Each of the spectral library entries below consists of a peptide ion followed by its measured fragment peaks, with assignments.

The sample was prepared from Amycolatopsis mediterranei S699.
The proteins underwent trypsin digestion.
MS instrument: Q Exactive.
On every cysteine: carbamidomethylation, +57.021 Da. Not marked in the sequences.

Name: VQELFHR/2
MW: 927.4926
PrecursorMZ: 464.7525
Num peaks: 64
70.066 13
72.081 100 V immonium
74.060 3
84.045 3 E-H2O immonium
84.081 5
86.097 44 L/I immonium
101.071 4 Q immonium
110.071 16 H immonium
115.087 2
117.102 28
120.081 5 F immonium
129.066 1
129.102 7
130.087 2
136.076 3
143.118 11
147.112 3
158.092 3 y1-NH3
171.112 3
175.119 28 y1
178.053 5
183.112 3
194.081 4
197.128 4
199.180 13
200.139 3 a2
201.123 3
208.828 3
211.107 15 b2-NH3
213.087 1
214.155 2
227.175 2
228.134 25 b2
229.118 3
230.126 2
242.148 1
258.108 4 QE internal
279.133 6
295.150 3 y2-NH3
312.177 13 y2
342.184 1 y5-H2O 2+
357.177 7 b3
397.207 3
397.702 3
406.214 24 y6-H2O 2+
406.706 25 y6-NH3 2+
415.218 4 y6 2+
447.235 9
459.245 21 y3
484.252 6
485.254 9
516.289 6
572.329 23 y4
683.365 5 y5-H2O
684.348 4 y5-NH3
686.381 3
701.372 64 y5
702.362 31
703.349 3
758.426 3
759.448 2
812.406 10 y6-NH3
813.398 2
829.431 12 y6
P(correct): 99%

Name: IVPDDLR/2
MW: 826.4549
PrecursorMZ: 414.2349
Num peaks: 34
70.066 48 P immonium
72.081 76 V immonium
84.081 3
86.097 100 L/I immonium
129.102 13
130.087 3
136.076 5
143.117 11
154.087 11
157.097 4
171.113 12
172.096 4
175.119 14 y1
178.053 9
185.165 80 a2
197.129 9 VP internal
201.124 3
213.159 19 b2
255.146 3
272.174 6
288.203 55 y2
308.159 36 y5 2+
327.136 5
328.113 11 PDD internal
357.245 4
358.253 5
403.229 10 y3
428.287 3
518.257 17 y4
529.276 16
611.293 3
615.309 52 y5
657.404 6
728.443 3
P(correct): 99%